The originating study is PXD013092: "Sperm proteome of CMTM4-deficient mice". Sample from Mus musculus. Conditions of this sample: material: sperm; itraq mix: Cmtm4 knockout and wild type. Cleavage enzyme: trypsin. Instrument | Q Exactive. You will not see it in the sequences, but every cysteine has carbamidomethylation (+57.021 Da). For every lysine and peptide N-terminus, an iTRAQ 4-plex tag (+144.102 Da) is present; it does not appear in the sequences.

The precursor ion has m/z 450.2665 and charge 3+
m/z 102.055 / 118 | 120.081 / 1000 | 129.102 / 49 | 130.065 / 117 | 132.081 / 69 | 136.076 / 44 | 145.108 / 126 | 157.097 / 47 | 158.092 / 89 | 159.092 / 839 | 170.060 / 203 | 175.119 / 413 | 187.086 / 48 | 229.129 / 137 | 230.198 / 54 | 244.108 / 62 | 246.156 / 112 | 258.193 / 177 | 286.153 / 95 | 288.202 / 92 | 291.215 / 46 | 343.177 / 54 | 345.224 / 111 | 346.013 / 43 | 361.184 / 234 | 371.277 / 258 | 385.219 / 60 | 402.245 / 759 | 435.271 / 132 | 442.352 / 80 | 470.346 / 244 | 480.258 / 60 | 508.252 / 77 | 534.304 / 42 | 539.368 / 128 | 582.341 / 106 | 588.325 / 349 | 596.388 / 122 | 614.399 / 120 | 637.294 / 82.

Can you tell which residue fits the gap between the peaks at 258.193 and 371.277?
Spacing 113.084 -> leucine or isoleucine (L/I), residue mass 113.084.

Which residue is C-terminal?
Arginine [R].

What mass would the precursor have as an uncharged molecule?
M = (m/z − 1.00728) × 3 = 1347.778 Da.

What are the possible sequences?
LLVSGFWGVAR
Assignment confidence: 99%
Runners-up: n/a

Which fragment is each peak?
120.081 imm. F, 159.092 imm. W, 402.245 y4, 175.119 y1, 588.325 y5, 371.277 b2, 470.346 b3, 258.193 b1, 229.129 y2-NH3, 539.368 b4-H2O, 145.108 intact tag, 596.388 b5-H2O, 614.399 b5, 246.156 y2, 345.224 y3, 286.153 y5-NH3(2+), 158.092 y1-NH3, 442.352 a3, 244.108 internal WG, 385.219 y4-NH3, 230.198 a1, 343.177 internal WGV, 129.102 internal GV-CO, 157.097 internal GV